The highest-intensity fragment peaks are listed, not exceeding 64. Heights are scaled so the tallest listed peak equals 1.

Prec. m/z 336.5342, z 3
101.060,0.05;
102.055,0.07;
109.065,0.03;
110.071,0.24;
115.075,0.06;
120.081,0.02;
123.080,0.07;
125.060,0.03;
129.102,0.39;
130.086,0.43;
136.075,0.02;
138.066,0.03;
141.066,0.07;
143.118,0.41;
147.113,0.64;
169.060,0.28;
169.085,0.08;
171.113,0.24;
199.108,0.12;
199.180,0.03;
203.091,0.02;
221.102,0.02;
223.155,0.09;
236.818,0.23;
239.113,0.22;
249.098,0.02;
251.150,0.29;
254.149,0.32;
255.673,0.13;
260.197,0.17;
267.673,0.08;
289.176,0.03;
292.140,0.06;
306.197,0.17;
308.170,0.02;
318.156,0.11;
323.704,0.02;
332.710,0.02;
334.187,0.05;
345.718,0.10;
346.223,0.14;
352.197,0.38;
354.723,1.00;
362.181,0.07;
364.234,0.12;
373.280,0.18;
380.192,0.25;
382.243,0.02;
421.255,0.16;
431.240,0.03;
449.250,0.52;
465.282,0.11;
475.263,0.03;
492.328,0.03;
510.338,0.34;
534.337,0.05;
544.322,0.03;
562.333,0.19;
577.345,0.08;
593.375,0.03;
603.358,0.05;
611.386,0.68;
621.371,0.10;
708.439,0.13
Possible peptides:
1. EGIPTHLIK (99%)
Modified residues: none; Calculated monoisotopic mass: 1006.5811 Da; Error: -0.4 ppm
Matched peaks: a1 (102.06) | immonium H (110.07) | y1-H2O (129.10) | y1-NH3 (130.09) | GI-CO internal (143.12) | y1 (147.11) | b2-H2O (169.06) | GI internal (171.11) | PT internal (199.11) | TH-H2O internal (221.10) | HL-CO internal (223.16) | y6 3+ (236.82) | TH internal (239.11) | HL internal (251.15) | y4 2+ (255.67) | y2 (260.20) | y5 2+ (306.20) | THL-H2O internal (334.19) | y6-H2O 2+ (345.72) | THL internal (352.20) | y6 2+ (354.72) | HLI internal (364.23) | y3 (373.28) | b8 2+ (431.24) | IPTH internal (449.25) | THLI internal (465.28) | y4-H2O (492.33) | y4 (510.34) | PTHLI internal (562.33) | y5-H2O (593.38) | y5 (611.39) | y6 (708.44)

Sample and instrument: Species sampled: Nautilia sp. PV-1. The sample: strain: PV-1; material: cells; genome: NZ_CP026530. Digestion of the proteins employed trypsin. These spectra were measured on Q Exactive HF.